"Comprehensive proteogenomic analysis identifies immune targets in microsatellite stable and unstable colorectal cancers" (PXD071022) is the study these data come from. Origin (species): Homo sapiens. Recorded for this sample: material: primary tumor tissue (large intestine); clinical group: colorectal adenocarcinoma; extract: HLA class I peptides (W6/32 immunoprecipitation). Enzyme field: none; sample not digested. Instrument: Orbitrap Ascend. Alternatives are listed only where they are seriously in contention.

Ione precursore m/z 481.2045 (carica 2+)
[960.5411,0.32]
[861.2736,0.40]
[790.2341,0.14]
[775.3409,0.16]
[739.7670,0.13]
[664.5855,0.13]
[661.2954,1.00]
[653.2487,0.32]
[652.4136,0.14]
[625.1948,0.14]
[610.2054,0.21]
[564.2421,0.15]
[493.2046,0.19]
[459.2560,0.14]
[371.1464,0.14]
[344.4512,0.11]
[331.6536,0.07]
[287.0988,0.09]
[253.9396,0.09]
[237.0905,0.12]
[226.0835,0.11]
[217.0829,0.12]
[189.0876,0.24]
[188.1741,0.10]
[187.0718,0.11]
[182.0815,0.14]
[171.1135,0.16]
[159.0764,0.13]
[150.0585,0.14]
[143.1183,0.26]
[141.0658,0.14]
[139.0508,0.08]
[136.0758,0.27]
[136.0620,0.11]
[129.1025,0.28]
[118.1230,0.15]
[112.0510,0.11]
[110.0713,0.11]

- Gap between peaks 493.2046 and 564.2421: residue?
  The residue matching the gap of 71.0375 is alanine (A), residue mass 71.0371.

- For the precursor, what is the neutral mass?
  Evaluating 2 × (m/z − 1.00728) gives 960.394 Da.

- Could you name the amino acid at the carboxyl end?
  The residue is tyrosine (Y).

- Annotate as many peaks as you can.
  - imm(H), 110.07
- imm(Y), 136.08
- a2, 159.08
- y1, 182.08
- b2, 187.07
- y4, 493.20
- y5, 564.24
- y6, 661.30
- y7, 775.34

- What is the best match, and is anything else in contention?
  1. GENPASHSY (0.99)

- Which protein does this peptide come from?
  Bifunctional methylenetetrahydrofolate dehydrogenase/cyclohydrolase, mitochondrial (MTHFD2, P13995), residues 76 to 84.

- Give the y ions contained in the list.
  y1, y4, y5, y6 and y7.

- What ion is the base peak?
  At m/z 661.2954: y6, corresponding to the last 6 residues (PASHSY), charge 1+.